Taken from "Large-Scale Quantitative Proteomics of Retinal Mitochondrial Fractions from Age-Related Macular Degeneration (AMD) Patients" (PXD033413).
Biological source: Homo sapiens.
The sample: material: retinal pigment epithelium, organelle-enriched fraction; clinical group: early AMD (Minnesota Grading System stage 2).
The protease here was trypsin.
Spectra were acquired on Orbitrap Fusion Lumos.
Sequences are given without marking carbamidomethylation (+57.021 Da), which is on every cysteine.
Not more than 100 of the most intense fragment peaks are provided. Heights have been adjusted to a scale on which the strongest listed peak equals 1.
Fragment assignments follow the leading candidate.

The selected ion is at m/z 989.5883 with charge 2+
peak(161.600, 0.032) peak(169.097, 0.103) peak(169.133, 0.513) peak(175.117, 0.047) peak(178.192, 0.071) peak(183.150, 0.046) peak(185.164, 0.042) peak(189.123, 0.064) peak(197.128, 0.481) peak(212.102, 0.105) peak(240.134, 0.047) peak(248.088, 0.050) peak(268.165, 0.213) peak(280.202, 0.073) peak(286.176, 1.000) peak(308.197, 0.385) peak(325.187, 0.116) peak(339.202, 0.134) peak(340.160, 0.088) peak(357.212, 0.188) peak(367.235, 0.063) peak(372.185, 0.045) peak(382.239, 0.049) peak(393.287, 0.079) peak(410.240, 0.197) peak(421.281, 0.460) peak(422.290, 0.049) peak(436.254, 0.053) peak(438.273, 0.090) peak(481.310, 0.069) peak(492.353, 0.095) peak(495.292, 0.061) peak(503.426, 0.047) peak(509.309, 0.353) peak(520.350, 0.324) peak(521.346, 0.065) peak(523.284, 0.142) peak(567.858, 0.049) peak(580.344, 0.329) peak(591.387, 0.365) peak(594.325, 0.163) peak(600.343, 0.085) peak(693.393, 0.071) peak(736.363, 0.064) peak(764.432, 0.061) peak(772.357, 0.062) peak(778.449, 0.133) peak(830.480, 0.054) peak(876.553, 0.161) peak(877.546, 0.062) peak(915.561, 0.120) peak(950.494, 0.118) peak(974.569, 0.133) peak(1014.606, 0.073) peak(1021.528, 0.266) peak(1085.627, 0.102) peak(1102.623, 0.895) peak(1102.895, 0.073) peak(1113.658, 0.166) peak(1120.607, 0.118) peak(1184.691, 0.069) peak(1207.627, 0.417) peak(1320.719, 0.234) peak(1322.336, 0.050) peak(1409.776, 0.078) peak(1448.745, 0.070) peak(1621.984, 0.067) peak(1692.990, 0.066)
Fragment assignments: 189.123 (y2+ +VA), 286.176 (y3+ +P), 357.212 (y4+ +A), 876.553 (y9+), 169.097 (b2+ +AP), 240.134 (b3+ +A), 339.202 (b4+ +V), 410.240 (b5+ +A), 509.309 (b6+ +V), 580.344 (b7+ +A), 778.449 (b9+ +PT), 974.569 (b11+ +PV), 1102.623 (b12+ +Q), 1692.990 (b18+), 268.165 (y3-H2O+), 481.310 (a6+), 308.197 (int PPI), 325.187 (int PVQ), 367.235 (int VAPV), 421.281 (int PPII), 436.254 (int QPPI), 438.273 (int PAVAV), 520.350 (int PPIIV), 523.284 (int PTPVQ), 591.387 (int PPIIVA)
ID: APAVAVAPTPVQPPIIVAPVA
Reliability: 99%
Chemical formula: C94H156N22O24; Calculated monoisotopic mass: 1977.1663 Da; Bond coverage: 12 of 20; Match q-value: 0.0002; From protein: Ribosome-binding protein 1 (RRBP1, Q9P2E9); Species: Homo sapiens; Termini: one end was not made by the enzyme